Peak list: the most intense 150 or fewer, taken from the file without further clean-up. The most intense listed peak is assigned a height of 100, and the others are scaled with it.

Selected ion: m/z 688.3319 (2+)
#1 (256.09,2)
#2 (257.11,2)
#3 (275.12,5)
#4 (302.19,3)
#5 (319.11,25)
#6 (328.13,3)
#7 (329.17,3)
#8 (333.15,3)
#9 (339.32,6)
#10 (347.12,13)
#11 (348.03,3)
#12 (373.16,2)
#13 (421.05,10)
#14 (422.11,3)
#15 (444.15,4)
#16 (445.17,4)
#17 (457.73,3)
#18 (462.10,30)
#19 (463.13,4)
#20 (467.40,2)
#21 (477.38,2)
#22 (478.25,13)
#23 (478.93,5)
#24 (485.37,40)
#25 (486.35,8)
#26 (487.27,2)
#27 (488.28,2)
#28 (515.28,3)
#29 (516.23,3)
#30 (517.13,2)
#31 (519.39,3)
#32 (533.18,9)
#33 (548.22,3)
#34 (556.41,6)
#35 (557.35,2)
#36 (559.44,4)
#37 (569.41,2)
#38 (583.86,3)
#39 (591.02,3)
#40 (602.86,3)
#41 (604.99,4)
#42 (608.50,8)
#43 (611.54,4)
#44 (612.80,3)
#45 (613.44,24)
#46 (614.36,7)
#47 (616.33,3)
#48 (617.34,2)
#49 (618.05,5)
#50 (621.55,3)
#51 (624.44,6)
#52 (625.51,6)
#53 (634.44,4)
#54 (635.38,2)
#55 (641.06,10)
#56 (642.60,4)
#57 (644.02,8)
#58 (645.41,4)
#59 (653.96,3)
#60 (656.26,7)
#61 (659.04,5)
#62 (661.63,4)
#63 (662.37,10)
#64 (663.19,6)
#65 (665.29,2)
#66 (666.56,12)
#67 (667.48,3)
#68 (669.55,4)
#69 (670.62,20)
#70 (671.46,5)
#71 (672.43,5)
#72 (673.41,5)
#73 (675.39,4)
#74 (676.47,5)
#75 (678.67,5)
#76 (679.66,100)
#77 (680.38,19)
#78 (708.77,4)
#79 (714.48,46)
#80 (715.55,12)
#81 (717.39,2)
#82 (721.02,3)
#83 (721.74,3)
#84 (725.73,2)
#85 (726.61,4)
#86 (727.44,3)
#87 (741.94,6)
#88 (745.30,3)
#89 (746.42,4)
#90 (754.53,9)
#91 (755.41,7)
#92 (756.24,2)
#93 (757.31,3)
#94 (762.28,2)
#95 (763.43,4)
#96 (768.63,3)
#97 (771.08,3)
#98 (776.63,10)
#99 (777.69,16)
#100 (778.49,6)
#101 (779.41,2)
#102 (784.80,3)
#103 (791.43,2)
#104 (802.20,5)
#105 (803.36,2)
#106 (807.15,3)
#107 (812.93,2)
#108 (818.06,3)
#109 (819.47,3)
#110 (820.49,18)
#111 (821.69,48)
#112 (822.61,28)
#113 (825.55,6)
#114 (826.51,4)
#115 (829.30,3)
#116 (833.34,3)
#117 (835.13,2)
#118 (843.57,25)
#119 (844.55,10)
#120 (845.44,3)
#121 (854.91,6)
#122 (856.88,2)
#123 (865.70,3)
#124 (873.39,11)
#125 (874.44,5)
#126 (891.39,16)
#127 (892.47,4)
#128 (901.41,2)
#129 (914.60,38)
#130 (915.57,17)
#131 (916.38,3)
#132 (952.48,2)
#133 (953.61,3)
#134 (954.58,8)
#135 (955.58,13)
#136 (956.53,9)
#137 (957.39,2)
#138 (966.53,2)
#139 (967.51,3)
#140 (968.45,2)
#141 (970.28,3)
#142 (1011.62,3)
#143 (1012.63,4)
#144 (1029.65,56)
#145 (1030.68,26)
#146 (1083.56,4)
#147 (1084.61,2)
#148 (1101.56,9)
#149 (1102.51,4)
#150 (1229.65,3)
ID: C(+57.02)WDAETGAPIKK (99%)
Molecular formula: C60H94N16O19S; Error: -7.9 ppm; Intensity explained: 52%; Bond coverage: 10 of 11; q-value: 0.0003; From protein: Uncharacterized protein (CHLRE_06g255400v5, A0A2K3DMA3); Taxon: Chlamydomonas reinhardtii; Precursor neutral mass: 1374.649 Da
Assigned peaks: 319.11 (a2); 329.17 (b2-H2O); 347.12 (b2); 444.15 (b3-H2O); 462.10 (b3); 463.13 (b3 iso1); 467.40 (y4-H2O); 485.37 (y4); 486.35 (y4 iso1); 533.18 (b4); 556.41 (y5); 557.35 (y5 iso1); 608.50 (y11++); 613.44 (y6); 614.36 (y6 iso1); 662.37 (b5); 679.66 (precursor-H2O++); 714.48 (y7); 715.55 (y7 iso1); 745.30 (b6-H2O); 820.49 (b7); 825.55 (y8-H2O); 843.57 (y8); 844.55 (y8 iso1); 873.39 (b8-H2O); 874.44 (b8-H2O iso1); 891.39 (b8); 892.47 (b8 iso1); 914.60 (y9); 915.57 (y9 iso1); 1011.62 (y10-H2O); 1012.63 (y10-NH3); 1029.65 (y10); 1030.68 (y10 iso1); 1083.56 (b10-H2O); 1084.61 (b10-H2O iso1); 1101.56 (b10); 1102.51 (b10 iso1); 1229.65 (b11)

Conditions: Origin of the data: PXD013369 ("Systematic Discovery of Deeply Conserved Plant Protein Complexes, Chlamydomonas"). Material from Chlamydomonas reinhardtii was analysed. The peptides come from proteins digested with trypsin. Fragments were measured at unit resolution, so match them within 0.5 m/z.